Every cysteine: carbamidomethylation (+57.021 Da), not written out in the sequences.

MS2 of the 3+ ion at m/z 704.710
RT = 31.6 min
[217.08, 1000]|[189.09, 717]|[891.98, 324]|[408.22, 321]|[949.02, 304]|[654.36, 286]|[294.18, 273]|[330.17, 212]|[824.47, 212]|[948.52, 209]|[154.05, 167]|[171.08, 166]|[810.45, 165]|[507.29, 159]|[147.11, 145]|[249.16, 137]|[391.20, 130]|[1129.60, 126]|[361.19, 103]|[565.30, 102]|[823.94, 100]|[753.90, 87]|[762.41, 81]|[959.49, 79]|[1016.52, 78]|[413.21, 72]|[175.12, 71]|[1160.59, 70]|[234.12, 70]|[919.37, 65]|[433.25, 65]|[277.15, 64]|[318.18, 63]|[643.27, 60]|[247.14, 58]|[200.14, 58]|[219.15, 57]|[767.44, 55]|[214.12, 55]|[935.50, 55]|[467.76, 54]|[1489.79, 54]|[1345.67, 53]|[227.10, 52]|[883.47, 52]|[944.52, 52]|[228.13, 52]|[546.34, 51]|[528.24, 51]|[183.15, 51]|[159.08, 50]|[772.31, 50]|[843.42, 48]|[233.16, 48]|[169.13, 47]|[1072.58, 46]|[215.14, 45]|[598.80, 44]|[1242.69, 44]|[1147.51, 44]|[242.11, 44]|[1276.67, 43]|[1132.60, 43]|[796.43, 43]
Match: SEIYLRPETAQGIFVNFK
Probability: 0.99
PTMs: none
Elemental formula: C98H150N24O28
Calculated monoisotopic mass: 2111.1051 Da
Intensity explained: 71%
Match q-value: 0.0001
Protein match: Glycine--tRNA ligase (glyQS, A3DF15)
Taxon: Acetivibrio thermocellus
Order not shown by the fragments: S1-E2, P7-A10
Assigned peaks: 217.08 = b2, 189.09 = a2, 891.98 = y15^2, 408.22 = y3, 949.02 = y16^2 13C, 654.36 = y5, 294.18 = y2, 330.17 = b3, 824.47 = y7, 948.52 = y16^2, 810.45 = y14^2, 507.29 = y4, 147.11 = y1, 391.20 = y3-17, 361.19 = internal FVN, 753.90 = y13^2, 762.41 = b6, 1160.59 = b10, 433.25 = internal YLR, 277.15 = y2-17, 318.18 = internal GIF, 247.14 = internal FV, 219.15 = internal FV-28, 767.44 = y6, 214.12 = internal VN, 935.50 = y8-17, 1345.67 = b12, 227.10 = internal PE, 883.47 = y15-17^2, 546.34 = internal IYLR, 1132.60 = a10

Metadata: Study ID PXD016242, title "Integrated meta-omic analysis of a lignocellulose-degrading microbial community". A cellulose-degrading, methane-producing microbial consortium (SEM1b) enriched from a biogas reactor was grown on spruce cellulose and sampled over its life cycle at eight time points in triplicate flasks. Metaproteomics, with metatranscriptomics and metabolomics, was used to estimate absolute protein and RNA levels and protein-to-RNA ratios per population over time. Sample details: organism: SEM1b microbial consortium (Ruminiclostridium thermocellum, Coprothermobacter proteolyticus, Methanothermobacter thermautotrophicus and others); material: cells from culture; medium: spruce cellulose medium; time: 18 h. The proteins had been digested by trypsin. Spectra from Q Exactive, fragmentation method HCD.